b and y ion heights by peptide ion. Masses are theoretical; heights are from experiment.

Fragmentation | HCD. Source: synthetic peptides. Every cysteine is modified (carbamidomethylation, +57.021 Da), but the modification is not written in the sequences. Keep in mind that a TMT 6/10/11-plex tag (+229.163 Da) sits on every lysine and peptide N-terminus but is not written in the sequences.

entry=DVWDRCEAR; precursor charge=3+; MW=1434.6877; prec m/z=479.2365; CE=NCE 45
# M/Z | Height | assignment
175.119 | 71 | y1
246.156 | 36 | y2
345.197 | 100 | b1
375.199 | 11 | y3
403.682 | 1 | y6 2+
444.266 | 36 | b2
451.240 | 8 | b5 2+
496.722 | 4 | y7 2+
531.255 | 2 | b6 2+
535.229 | 25 | y4
546.256 | 8 | y8 2+
595.777 | 1 | b7 2+
630.345 | 7 | b3
631.295 | 4 | b8 2+
745.372 | 13 | b4

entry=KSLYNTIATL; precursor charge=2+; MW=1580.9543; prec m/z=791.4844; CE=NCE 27
# M/Z | Height | assignment
233.150 | 6 | y2
304.187 | 2 | y3
532.829 | 5 | b5 2+
583.353 | 32 | b6 2+
587.428 | 1 | b1
639.895 | 68 | b7 2+
675.413 | 100 | b8 2+
725.937 | 64 | b9 2+
787.544 | 1 | b3
950.608 | 1 | b4
1064.651 | 1 | b5
1165.698 | 2 | b6
1278.782 | 2 | b7
1349.819 | 2 | b8

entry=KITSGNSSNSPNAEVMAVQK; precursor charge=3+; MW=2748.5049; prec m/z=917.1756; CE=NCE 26
# M/Z | Height | assignment
376.276 | 26 | y1
401.284 | 2 | b3 2+
403.244 | 2 | y5 2+
504.334 | 55 | y2
530.332 | 3 | b6 2+
573.848 | 7 | b7 2+
587.428 | 4 | b1
603.403 | 42 | y3
617.364 | 11 | b8 2+
658.366 | 34 | y10 2+
700.512 | 3 | b2
701.882 | 8 | y11 2+
717.901 | 100 | b10 2+
758.903 | 2 | y12 2+
766.428 | 3 | b11 2+
801.560 | 3 | b3
802.419 | 1 | y13 2+
805.480 | 76 | y5
823.449 | 30 | b12 2+
858.968 | 43 | b13 2+
888.592 | 2 | b4
904.549 | 40 | y6
923.489 | 88 | b14 2+
945.613 | 2 | b5
973.023 | 84 | b15 2+
1025.507 | 2 | y18 2+
1033.591 | 25 | y7
1038.543 | 34 | b16 2+
1059.656 | 6 | b6
1074.062 | 34 | b17 2+
1104.628 | 11 | y8
1123.596 | 18 | b18 2+
1146.688 | 5 | b7
1187.625 | 7 | b19 2+
1218.671 | 6 | y9
1233.720 | 4 | b8
1315.724 | 31 | y10
1347.763 | 13 | b9
1402.756 | 6 | y11
1434.795 | 24 | b10
1516.799 | 1 | y12
1645.891 | 1 | b12

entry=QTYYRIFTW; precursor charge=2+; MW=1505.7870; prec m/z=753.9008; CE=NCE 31
# M/Z | Height | assignment
205.097 | 25 | y1
306.145 | 50 | y2
358.229 | 75 | b1
459.276 | 25 | b2
471.256 | 75 | b5 2+
601.332 | 25 | b7 2+
622.340 | 50 | b3
651.856 | 75 | b8 2+
785.403 | 25 | b4
1048.525 | 25 | y7
1149.573 | 100 | y8

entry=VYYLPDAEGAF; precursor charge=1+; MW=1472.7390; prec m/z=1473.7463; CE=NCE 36
# M/Z | Height | assignment
166.086 | 1 | y1
329.239 | 51 | b1
492.302 | 100 | b2
655.365 | 85 | b3
706.304 | 2 | y7
768.449 | 21 | b4
980.529 | 9 | b6
1051.566 | 1 | b7

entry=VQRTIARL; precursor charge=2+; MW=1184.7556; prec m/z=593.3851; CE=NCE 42
# M/Z | Height | assignment
288.203 | 12 | y2
329.239 | 54 | b1
357.727 | 12 | b4 2+
359.240 | 17 | y3
365.240 | 4 | y6 2+
414.269 | 12 | b5 2+
449.787 | 21 | b6 2+
457.297 | 33 | b2
472.324 | 12 | y4
527.838 | 100 | b7 2+
573.372 | 21 | y5
613.398 | 12 | b3
714.446 | 8 | b4
827.530 | 12 | b5
857.532 | 21 | y7

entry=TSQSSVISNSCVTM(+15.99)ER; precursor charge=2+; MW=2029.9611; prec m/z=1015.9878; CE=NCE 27
# M/Z | Height | assignment
175.119 | 63 | y1
304.162 | 11 | y2
331.218 | 50 | b1
418.250 | 29 | b2
546.308 | 46 | b3
552.245 | 15 | y4
633.341 | 33 | b4
720.373 | 38 | b5
811.344 | 10 | y6
819.441 | 80 | b6
898.376 | 22 | y7
932.525 | 100 | b7
1012.419 | 21 | y8
1019.557 | 15 | b8
1099.451 | 48 | y9
1133.600 | 20 | b9
1212.535 | 38 | y10
1311.603 | 12 | y11
1398.635 | 14 | y12
1479.731 | 12 | b12
1485.667 | 16 | y13
1700.758 | 11 | y15

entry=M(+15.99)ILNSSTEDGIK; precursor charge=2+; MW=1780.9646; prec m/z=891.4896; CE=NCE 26
# M/Z | Height | assignment
376.276 | 3 | y1
377.206 | 1 | b1
489.360 | 1 | y2
490.290 | 1 | b2
546.381 | 7 | y3
603.374 | 1 | b3
661.408 | 1 | y4
717.417 | 1 | b4
790.451 | 1 | y5
804.449 | 1 | b5
891.481 | 100 | b6
978.531 | 1 | y7
992.528 | 1 | b7
1065.562 | 1 | y8
1121.571 | 1 | b8
1179.605 | 1 | y9
1236.598 | 2 | b9
1292.690 | 1 | y10
1405.774 | 1 | y11

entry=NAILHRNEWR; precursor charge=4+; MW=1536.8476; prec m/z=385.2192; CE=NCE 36
# M/Z | Height | assignment
175.119 | 25 | y1
299.819 | 5 | y6 3+
344.213 | 85 | b1
361.198 | 37 | y2
380.696 | 8 | y5 2+
415.250 | 100 | b2
449.226 | 36 | y6 2+
490.241 | 3 | y3
505.768 | 40 | y7 2+
528.334 | 15 | b3
562.310 | 4 | y8 2+
604.284 | 14 | y4
641.418 | 1 | b4

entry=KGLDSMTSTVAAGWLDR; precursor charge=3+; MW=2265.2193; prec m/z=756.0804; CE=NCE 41
# M/Z | Height | assignment
175.119 | 54 | y1
290.146 | 4 | y2
294.218 | 4 | b1 2+
322.728 | 8 | b2 2+
379.270 | 4 | b3 2+
403.230 | 3 | y3
436.784 | 100 | b4 2+
480.300 | 27 | b5 2+
545.820 | 19 | b6 2+
587.428 | 6 | b1
589.309 | 6 | y4
596.344 | 17 | b7 2+
639.860 | 18 | b8 2+
646.331 | 11 | y5
690.384 | 15 | b9 2+
717.368 | 16 | y6
739.918 | 6 | b10 2+
775.437 | 6 | b11 2+
788.405 | 27 | y7
872.561 | 10 | b4
887.473 | 10 | y8
988.521 | 7 | y9
1075.553 | 7 | y10
1176.601 | 6 | y11
1394.673 | 5 | y13

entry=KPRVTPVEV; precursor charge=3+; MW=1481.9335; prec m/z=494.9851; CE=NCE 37
# M/Z | Height | assignment
118.086 | 56 | y1
247.129 | 6 | y2
294.218 | 16 | b1 2+
420.795 | 13 | b3 2+
443.250 | 3 | y4
470.329 | 6 | b4 2+
520.853 | 37 | b5 2+
569.379 | 30 | b6 2+
587.428 | 11 | b1
618.913 | 100 | b7 2+
683.435 | 86 | b8 2+
896.520 | 6 | y8

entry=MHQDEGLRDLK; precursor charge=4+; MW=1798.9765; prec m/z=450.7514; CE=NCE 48
# M/Z | Height | assignment
249.638 | 8 | b2 2+
313.668 | 5 | b3 2+
361.211 | 100 | b1
371.181 | 6 | b4 2+
376.276 | 33 | y1
380.748 | 2 | y4 2+
437.290 | 1 | y5 2+
464.213 | 1 | b6 2+
465.800 | 7 | y6 2+
489.360 | 15 | y2
498.270 | 18 | b2
530.322 | 5 | y7 2+
587.835 | 1 | y8 2+
604.387 | 9 | y3

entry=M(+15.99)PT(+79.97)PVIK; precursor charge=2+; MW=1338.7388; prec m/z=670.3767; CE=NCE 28
# M/Z | Height | assignment
376.276 | 15 | y1
377.206 | 51 | b1
482.278 | 3 | y6 2+
489.360 | 8 | y2
588.428 | 1 | y3
655.272 | 7 | b3
685.481 | 100 | y4
963.548 | 9 | y6